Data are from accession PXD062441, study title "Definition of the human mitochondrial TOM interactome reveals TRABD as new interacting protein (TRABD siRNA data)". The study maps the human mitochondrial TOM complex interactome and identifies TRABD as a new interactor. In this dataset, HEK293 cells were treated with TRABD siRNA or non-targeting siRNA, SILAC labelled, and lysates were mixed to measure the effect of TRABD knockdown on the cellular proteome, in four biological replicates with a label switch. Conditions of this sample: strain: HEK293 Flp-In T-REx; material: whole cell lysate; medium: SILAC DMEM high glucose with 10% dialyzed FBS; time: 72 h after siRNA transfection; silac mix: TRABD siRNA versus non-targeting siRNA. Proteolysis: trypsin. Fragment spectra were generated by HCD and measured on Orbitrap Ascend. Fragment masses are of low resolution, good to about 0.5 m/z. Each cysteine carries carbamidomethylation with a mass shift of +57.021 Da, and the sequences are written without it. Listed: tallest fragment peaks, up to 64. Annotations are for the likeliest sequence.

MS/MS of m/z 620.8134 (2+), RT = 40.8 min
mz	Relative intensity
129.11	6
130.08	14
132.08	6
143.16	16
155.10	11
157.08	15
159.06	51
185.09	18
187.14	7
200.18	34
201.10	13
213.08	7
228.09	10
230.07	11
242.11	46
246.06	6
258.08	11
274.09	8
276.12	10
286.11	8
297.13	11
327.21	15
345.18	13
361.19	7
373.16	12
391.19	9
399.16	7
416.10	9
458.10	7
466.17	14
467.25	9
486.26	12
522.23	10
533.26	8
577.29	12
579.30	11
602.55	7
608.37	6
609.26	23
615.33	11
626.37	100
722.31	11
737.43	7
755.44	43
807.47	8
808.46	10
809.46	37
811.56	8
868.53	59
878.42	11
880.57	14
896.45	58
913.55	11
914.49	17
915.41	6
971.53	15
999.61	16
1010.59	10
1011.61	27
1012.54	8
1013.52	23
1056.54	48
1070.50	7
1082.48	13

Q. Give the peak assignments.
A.
mz,ion
157.08,a2
185.09,b2 or y1
242.11,b3
345.18,a4
373.16,b4
399.16,y4-NH3
416.10,y4
486.26,b5
577.29,y11++
608.37,y6-H2O
615.33,b6
626.37,y6
737.43,y7-H2O
755.44,y7
807.47,b8-H2O
868.53,y8
999.61,y9
1056.54,y10

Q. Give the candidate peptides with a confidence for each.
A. {"SPGMLEPLGSSR(+10)": "99%"}

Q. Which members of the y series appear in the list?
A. y4, y6, y7, y8, y9, y10 and y11.

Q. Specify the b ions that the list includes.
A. b3, b4, b5 and b6.

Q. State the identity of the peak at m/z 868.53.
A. What appears at m/z 868.53 is y8, namely the last 8 residues (LEPLGSSR), charge 1+.